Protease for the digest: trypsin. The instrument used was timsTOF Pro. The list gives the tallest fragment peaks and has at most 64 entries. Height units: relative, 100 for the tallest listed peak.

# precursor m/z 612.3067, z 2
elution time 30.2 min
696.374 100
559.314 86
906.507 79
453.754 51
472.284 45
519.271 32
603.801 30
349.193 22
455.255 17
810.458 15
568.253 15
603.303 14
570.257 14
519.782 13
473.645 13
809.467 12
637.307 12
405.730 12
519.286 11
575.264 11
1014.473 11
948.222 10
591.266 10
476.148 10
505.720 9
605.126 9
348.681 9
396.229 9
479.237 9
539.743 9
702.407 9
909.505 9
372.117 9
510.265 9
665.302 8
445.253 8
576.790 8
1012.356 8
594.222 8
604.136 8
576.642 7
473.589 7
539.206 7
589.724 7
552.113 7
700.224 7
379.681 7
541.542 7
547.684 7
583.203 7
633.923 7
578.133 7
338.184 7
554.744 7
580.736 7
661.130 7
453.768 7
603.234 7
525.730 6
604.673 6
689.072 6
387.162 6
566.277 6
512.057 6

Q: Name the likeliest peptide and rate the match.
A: ADMPLHSPLSR [99%]

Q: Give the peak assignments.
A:
y4	472.284
y5 +S	559.314
y6 +H	696.374
y8 +PL	906.507
y8²⁺	453.754
y10²⁺ +DM	576.790
b6	665.302
y4-NH3	455.255
y7-H2O²⁺	396.229
a6	637.307
precursor-H2O²⁺	603.303
precursor-NH3²⁺	603.801
internal MPLH	479.237